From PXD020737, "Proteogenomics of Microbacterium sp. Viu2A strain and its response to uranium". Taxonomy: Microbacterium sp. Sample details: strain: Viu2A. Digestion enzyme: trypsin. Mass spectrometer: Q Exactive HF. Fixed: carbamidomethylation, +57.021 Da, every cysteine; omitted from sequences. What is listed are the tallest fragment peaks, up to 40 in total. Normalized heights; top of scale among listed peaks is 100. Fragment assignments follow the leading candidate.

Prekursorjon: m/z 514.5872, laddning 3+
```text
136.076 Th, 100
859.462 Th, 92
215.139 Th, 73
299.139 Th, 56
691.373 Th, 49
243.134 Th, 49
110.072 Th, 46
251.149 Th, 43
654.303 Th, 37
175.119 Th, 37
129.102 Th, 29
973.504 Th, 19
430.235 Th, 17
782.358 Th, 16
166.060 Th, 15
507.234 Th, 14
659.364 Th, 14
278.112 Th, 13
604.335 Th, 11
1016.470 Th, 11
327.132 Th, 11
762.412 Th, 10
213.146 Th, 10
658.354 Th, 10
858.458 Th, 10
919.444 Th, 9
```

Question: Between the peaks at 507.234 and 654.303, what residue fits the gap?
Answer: The two peaks differ by 147.069; this matches phenylalanine (F), residue mass 147.068.

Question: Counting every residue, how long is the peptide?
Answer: 13 residues long.

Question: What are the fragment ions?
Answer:
- 110.072: imm H
- 175.119: y1
- 251.149: b2
- 507.234: y5
- 654.303: y6
- 782.358: y7
- 1016.470: y9

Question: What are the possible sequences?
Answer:
  LHQFPHQFSGGMR, probability 98%
Likely also present: LEYYNPASSVKDR (3+), giving b2 243.134, y6 691.373, y7 762.412, y8 859.462, y9 973.504